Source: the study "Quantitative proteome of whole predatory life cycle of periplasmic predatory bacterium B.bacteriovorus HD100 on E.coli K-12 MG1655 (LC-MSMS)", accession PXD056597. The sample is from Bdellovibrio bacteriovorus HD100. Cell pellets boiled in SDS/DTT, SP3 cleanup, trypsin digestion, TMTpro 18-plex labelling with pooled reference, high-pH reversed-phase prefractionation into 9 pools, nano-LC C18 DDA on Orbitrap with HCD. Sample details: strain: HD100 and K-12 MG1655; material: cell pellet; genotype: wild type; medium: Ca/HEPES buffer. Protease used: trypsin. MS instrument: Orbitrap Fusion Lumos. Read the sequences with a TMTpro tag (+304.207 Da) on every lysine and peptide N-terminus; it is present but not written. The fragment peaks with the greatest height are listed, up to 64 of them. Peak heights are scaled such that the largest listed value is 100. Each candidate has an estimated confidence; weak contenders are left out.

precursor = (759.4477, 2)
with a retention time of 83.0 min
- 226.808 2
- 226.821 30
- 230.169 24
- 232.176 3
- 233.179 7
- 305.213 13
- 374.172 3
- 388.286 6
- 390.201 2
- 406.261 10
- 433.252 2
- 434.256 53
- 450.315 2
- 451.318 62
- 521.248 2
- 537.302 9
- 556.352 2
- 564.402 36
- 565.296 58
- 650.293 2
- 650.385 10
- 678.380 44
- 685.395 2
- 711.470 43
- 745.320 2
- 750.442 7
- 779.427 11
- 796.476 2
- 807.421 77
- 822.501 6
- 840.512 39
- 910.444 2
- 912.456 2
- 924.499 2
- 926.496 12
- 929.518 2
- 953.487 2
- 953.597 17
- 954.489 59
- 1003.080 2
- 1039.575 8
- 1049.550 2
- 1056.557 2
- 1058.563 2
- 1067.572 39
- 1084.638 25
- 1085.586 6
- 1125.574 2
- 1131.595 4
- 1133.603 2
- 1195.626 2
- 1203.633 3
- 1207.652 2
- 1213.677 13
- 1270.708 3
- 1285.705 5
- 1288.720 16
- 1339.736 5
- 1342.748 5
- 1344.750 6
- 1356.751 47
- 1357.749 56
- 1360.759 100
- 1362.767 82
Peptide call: EMIEFLK
Confidence in the match: 99%
Molecular formula: C58[13C]14H118N10[15N]4O18S | Matched intensity: 58% | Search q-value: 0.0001
Fragment ions: 451.318 is y1 | 564.402 is y2 | 711.470 is y3 | 840.512 is y4 | 953.597 is y5 | 1084.638 is y6 | 434.256 is b1 | 565.296 is b2 | 678.380 is b3 | 807.421 is b4 | 954.489 is b5 | 1067.572 is b6 | 822.501 is y4-18 | 406.261 is a1 | 537.302 is a2 | 650.385 is a3 | 779.427 is a4 | 926.496 is a5 | 1039.575 is a6 | 750.442 is p-18(2+) | 374.172 is MIE internal | 390.201 is IEF internal | 305.213 is tag ion